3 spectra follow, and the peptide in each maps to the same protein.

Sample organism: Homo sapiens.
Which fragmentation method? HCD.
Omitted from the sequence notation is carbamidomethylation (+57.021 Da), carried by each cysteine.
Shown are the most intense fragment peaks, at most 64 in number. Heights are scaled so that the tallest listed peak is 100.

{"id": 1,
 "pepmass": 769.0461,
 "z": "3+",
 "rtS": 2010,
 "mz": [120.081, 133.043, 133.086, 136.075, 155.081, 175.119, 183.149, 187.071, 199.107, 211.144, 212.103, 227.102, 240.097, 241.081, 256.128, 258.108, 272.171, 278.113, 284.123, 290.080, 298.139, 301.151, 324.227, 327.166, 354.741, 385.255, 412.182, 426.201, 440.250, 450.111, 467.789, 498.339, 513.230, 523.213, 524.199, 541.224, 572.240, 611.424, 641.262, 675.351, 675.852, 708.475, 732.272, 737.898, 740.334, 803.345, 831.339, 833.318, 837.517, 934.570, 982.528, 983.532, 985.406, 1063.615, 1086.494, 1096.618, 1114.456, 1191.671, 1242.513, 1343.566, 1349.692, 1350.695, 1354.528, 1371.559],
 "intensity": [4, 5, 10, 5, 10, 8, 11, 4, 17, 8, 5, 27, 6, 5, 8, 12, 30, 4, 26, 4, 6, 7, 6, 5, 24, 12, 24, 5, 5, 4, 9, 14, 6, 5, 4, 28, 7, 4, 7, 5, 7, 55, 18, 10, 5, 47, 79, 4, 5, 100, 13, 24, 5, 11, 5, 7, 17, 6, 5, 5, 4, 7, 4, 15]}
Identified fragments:
- y1, 175.12
- y2, 272.17
- y3, 385.26
- y4, 498.34
- y5, 611.42
- y6, 708.48
- y6++, 354.74
- y7, 837.52
- y8, 934.57
- y8++, 467.79
- y9, 1063.62
- y10, 1191.67
- y13++, 737.90
- b5, 572.24
- b6, 732.27
- b7, 831.34
- b9, 985.41
- b10, 1114.46
- b11, 1242.51
- b12, 1371.56
- b5-NH3++, 278.11
- b12-NH3, 1354.53
- a7, 803.35
- a12, 1343.57
- PG internal, 155.08
- PI-CO internal, 183.15
- GE internal, 187.07
- EP-CO internal, 199.11
- PI internal, 211.14
- EP internal, 227.10
- EQ-H2O internal, 240.10
- EQ internal, 258.11
- PGE internal, 284.12
- EC internal, 290.08
- PIL internal, 324.23
- PGEQ internal, 412.18
- PGEQE internal, 541.22
- C(cam) immonium, 133.04
Potential peptides: {"[+43.0058]-ADRGECVPGEQEPEPILIPR": "99%"}

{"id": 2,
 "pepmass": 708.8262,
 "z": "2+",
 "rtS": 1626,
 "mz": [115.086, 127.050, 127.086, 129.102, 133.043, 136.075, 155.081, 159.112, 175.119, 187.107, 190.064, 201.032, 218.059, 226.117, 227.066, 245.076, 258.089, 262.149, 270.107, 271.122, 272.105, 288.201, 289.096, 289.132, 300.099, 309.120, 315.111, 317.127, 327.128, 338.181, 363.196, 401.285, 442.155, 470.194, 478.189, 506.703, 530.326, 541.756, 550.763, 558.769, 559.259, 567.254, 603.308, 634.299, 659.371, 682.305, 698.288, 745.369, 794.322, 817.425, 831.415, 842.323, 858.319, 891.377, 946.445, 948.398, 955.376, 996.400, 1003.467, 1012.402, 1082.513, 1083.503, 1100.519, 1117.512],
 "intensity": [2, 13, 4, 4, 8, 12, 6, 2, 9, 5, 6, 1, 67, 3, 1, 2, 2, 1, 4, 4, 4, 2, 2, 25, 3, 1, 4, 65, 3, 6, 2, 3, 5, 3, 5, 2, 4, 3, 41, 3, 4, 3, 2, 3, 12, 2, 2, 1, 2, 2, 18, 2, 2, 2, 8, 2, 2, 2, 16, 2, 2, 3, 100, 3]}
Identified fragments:
- y1, 175.12
- y2, 288.20
- y3, 401.29
- y4, 530.33
- y5, 659.37
- y7, 831.42
- y8, 946.45
- y9, 1003.47
- y10, 1100.52
- y10++, 550.76
- b2, 218.06
- b3, 317.13
- y10-H2O, 1082.51
- y10-H2O++, 541.76
- a1, 133.04
- a2, 190.06
- a3, 289.13
- PG-CO internal, 127.09
- PG internal, 155.08
- DE-H2O internal, 227.07
- DE internal, 245.08
- PGD internal, 270.11
- PGDG internal, 327.13
- PGDGD internal, 442.16
Potential peptides: {"CGVPGDGDEELLR": "99%"}

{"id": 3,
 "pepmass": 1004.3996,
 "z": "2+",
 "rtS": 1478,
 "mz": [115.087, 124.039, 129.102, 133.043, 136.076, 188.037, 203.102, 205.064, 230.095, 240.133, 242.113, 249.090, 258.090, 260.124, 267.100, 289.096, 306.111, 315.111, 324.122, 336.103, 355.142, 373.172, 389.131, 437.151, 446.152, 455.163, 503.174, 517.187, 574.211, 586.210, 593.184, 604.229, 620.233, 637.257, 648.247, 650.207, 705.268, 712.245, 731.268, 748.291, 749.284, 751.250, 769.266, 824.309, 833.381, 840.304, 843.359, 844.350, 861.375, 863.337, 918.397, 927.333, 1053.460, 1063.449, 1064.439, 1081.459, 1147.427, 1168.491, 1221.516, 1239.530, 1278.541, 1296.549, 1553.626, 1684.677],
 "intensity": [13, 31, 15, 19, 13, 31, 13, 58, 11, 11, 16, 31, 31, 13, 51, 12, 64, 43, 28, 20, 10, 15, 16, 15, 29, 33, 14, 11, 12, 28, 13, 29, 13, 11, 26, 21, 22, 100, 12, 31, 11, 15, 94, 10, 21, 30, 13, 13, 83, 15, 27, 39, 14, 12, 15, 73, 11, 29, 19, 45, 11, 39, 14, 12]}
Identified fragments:
- y2, 267.10
- y3, 324.12
- y4, 455.16
- y6, 712.25
- y7, 769.27
- y8, 840.30
- y9, 927.33
- y11, 1147.43
- b3, 373.17
- b5, 620.23
- b6, 748.29
- b7, 861.38
- b8, 918.40
- b9, 1081.46
- b10, 1168.49
- b11, 1239.53
- b12, 1296.55
- b14, 1553.63
- b15, 1684.68
- y2-CH4SO, 203.10
- y2-H2O, 249.09
- y3-CH4SO, 260.12
- y3-H2O, 306.11
- y4-H2O, 437.15
- y6-CH4SO, 648.25
- y7-CH4SO, 705.27
- y7-H2O, 751.25
- y9-CH4SO, 863.34
- b2-H2O, 240.13
- b6-NH3, 731.27
- b7-H2O, 843.36
- b7-NH3, 844.35
- b9-H2O, 1063.45
- b9-NH3, 1064.44
- b11-H2O, 1221.52
- b12-H2O, 1278.54
- a7, 833.38
- a9, 1053.46
- GM[+15.9949] internal, 205.06
- PC-CO internal, 230.10
- PC internal, 258.09
- CQ internal, 289.10
- GPC internal, 315.11
- MGM[+15.9949] internal, 336.10
- PCM internal, 389.13
- GPCM internal, 446.15
- PCMGM[+15.9949] internal, 593.18
- C(cam) immonium, 133.04
- Y immonium, 136.08
Potential peptides: {"KEDSCQLGYSAGPCMGM[+15.9949]T": "99%"}

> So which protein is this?
Protein AMBP (AMBP, P02760).

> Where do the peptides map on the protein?
ADRGECVPGEQEPEPILIPR (183-202), KEDSCQLGYSAGPCMGMT (227-244), CGVPGDGDEELLR (337-349).

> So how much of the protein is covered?
Coverage 14% (51/352 residues).